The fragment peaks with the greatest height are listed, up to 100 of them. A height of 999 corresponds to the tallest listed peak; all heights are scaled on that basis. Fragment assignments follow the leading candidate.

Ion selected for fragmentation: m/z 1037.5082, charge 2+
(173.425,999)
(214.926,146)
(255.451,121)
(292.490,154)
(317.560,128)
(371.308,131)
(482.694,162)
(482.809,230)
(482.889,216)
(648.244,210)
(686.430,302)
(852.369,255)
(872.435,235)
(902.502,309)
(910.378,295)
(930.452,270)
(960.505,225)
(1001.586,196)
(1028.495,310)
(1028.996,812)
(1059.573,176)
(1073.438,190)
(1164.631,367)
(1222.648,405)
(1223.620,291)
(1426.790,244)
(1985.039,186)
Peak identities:
686.43: y6
902.50: y8
1001.59: y9
1164.63: y10
648.24: b6
910.38: b8
1073.44: b9
1028.50: prec-H2O++
1029.00: prec-NH3++
Interpretation: SK[Carboxymethyl]DGSDYVYVTDNKGVIR, very low, 30% or something else, medium, 70%
Neutral mass: 2073.002 Da

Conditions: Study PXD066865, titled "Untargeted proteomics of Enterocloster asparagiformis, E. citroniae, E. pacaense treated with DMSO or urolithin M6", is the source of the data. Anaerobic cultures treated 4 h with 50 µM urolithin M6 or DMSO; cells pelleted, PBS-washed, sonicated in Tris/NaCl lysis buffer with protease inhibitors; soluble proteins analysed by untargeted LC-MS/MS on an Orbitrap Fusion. Sample details: material: cell lysate; treatment: vehicle (DMSO); time: 4 h. enzyme=trypsin. Note that the instrument was Orbitrap Fusion.